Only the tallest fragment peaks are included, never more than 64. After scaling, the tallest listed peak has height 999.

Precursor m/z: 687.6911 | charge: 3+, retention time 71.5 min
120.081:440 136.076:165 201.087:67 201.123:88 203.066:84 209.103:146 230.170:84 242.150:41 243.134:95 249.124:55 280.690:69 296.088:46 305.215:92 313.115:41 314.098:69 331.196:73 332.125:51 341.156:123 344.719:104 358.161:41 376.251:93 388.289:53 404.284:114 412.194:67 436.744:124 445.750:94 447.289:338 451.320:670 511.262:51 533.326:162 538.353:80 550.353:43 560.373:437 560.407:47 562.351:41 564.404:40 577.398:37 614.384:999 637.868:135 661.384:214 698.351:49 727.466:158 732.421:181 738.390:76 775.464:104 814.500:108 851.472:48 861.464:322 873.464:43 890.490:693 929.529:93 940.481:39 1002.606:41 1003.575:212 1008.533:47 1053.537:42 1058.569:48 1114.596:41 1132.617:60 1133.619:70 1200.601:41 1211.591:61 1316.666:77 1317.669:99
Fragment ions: 341.16 y3, 412.19 y4, 511.26 y5, 738.39 y7, 851.47 y8, 1053.54 y10, 1200.60 y11, 404.28 b1, 533.33 b2, 661.38 b3, 732.42 b4, 861.46 b5, 1008.53 b6, 120.08 imm F, 305.22 tag ion
Sequence: (+304.21)-VEQAEFSDLNLVAHAN, probability 0.99
Chemical formula: C84[13C]7H142N22[15N]2O30; Calculated monoisotopic mass: 2060.0499 Da; Precursor error: +0.7 ppm; Intensity explained: 24%; Backbone bonds with an ion: 11 of 15; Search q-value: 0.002; Protein: Synapsin-1 (Syn1, O88935); Residues: 143-158; Species: Mus musculus; Cleavage: one end was not made by the enzyme; Residues the ladder does not order: S7-D8, N10-L11, H14-N16

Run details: The origin of the sample is Mus musculus. Sample conditions: extract: streptavidin-enriched biotinylated proteins; fraction: fraction 4. Enzymatic digestion was performed using trypsin. The experiment used HCD for fragmentation.